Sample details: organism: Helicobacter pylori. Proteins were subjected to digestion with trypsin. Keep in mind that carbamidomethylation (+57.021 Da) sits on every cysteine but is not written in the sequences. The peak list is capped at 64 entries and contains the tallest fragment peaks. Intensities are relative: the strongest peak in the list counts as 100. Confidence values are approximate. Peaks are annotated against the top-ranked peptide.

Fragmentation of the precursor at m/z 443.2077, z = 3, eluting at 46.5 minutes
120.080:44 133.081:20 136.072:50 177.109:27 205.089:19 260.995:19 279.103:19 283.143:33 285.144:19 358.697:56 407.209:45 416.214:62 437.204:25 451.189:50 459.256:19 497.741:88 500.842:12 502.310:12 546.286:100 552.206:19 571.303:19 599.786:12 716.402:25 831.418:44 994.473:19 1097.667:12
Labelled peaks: 546.286 y4, 358.697 y6²⁺, 831.418 y7, 416.214 y7²⁺, 994.473 y8, 497.741 y8²⁺, 599.786 y10²⁺, 407.209 y7-H2O²⁺, 437.204 precursor-H2O³⁺, 120.080 imm(F)
Interpretation: EGFYDGLSFHR
Confidence: 0.99
Other contenders: none
Molecular formula: C61H82N16O18; Calculated monoisotopic mass: 1326.5993 Da; Mass error: +1.5 ppm; Matched intensity: 57%; Bond coverage: 5 of 10; Precursor neutral mass: 1326.601 Da